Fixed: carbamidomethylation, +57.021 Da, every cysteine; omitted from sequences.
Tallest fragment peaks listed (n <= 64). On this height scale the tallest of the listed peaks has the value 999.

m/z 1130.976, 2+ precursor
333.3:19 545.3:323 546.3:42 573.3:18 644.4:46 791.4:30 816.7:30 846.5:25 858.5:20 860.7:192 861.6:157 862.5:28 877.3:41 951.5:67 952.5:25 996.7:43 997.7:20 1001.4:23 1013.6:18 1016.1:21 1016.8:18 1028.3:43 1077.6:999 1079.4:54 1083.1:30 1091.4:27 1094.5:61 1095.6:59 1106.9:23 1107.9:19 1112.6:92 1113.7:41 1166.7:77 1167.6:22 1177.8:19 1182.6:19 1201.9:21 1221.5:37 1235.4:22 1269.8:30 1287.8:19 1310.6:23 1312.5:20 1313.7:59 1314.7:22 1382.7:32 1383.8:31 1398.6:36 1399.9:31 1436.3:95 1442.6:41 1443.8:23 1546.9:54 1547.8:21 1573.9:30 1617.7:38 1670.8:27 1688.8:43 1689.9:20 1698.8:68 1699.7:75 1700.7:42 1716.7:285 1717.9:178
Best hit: CVQNADMEFSQCFVPDSAR
Probability correct: 99%
Calculated mass: 2259.9347 Da; Intensity explained: 59%; Bond coverage: 10 of 18; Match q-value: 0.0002; Protein's organism: Chlamydomonas reinhardtii; Order taken from the database: C1-V2, Q3-A5, M7-E8, C12-F13, P15-D16, S17-R19
Explained peaks:
333.3 19 y3
545.3 323 y5
546.3 42 y5 iso1
573.3 18 b5
644.4 46 y6
791.4 30 unassigned
816.7 30 unassigned
846.5 25 unassigned
858.5 20 unassigned
860.7 192 unassigned
861.6 157 unassigned
862.5 28 unassigned
877.3 41 unassigned
951.5 67 y8
952.5 25 y8 iso1
996.7 43 unassigned
997.7 20 unassigned
1001.4 23 y17++
1013.6 18 unassigned
1016.1 21 unassigned
1016.8 18 unassigned
1028.3 43 unassigned
1077.6 999 b9-H2O
1079.4 54 unassigned
1083.1 30 unassigned
1091.4 27 unassigned
1094.5 61 unassigned
1095.6 59 unassigned
1106.9 23 unassigned
1107.9 19 unassigned
1112.6 92 unassigned
1113.7 41 unassigned
1166.7 77 y10
1167.6 22 y10 iso1
1177.8 19 unassigned
1182.6 19 b10
1201.9 21 unassigned
1221.5 37 unassigned
1235.4 22 unassigned
1269.8 30 unassigned
1287.8 19 unassigned
1310.6 23 b11
1312.5 20 unassigned
1313.7 59 y11
1314.7 22 y11 iso1
1382.7 32 unassigned
1383.8 31 unassigned
1398.6 36 unassigned
1399.9 31 unassigned
1436.3 95 unassigned
1442.6 41 unassigned
1443.8 23 unassigned
1546.9 54 unassigned
1547.8 21 unassigned
1573.9 30 y13
1617.7 38 b13
1670.8 27 y14-H2O
1688.8 43 y14
1689.9 20 y14 iso1
1698.8 68 b14-H2O
1699.7 75 unassigned
1700.7 42 unassigned
1716.7 285 b14
1717.9 178 b14 iso1

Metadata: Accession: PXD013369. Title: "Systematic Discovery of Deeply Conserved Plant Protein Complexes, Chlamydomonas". The sample was taken from Chlamydomonas reinhardtii. Sample conditions: run type: fraction series; strain: UTEX 2337 (cell wall-less); material: whole cells; extract: nuclear extract (CelLytic PN kit); method: size exclusion fractionation (BioSep-SEC-s4000), Orbitrap Fusion; fraction: 27. Digestion enzyme: trypsin. The fragment scans are low resolution (about ±0.5 m/z).